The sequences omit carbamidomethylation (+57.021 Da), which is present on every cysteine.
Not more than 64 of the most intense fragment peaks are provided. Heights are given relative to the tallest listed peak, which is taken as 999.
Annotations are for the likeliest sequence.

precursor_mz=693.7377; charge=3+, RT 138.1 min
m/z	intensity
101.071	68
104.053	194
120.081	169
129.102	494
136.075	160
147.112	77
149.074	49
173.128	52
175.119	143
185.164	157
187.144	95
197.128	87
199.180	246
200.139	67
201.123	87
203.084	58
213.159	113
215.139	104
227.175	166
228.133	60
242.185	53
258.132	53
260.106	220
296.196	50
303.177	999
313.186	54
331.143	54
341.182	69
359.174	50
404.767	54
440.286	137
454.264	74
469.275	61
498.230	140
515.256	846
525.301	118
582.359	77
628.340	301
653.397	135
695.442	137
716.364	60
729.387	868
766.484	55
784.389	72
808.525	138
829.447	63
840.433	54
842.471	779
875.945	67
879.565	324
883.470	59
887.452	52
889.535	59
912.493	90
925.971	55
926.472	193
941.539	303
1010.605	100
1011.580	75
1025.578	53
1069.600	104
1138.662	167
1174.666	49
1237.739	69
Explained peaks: y2 303.177, y6 729.387, y4 515.256, y7 842.471, b9 879.565, y8 941.539, y5 628.340, a2 199.180, int(MQ) 260.106, M immonium 104.053, b11 1138.662, b2 227.175, int(VL-CO) 185.164, y1 175.119, y4-NH3 498.230, b8 808.525, b7 695.442, b9(2+) 440.286, int(PSGVLA) 525.301, int(VL) 213.159, y9 1069.600, int(IT) 215.139, b10 1010.605, int(IT-CO) 187.144, int(IT-H2O) 197.128, int(PSGVL) 454.264, b12 1237.739, int(PSGV) 341.182, Q immonium 101.071, int(QV-CO) 200.139, int(QV) 228.133, int(AM) 203.084, b8(2+) 404.767, int(AMQ) 331.143, int(KPS) 313.186, int(LK) 242.185, y4(2+) 258.132, int(MQV) 359.174
Suggested sequence: LLKPSGVLAMQVITIPDQR [0.99]
PTMs: none
Mass error: -0.4 ppm
Share of listed intensity explained: 76%
Bonds covered: 12 of 18
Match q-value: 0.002
Specificity: one end was not made by the enzyme

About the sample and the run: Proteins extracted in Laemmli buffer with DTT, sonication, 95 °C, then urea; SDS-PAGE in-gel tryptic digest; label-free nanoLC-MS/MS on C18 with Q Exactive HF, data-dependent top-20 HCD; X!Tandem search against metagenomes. Cleaved with trypsin.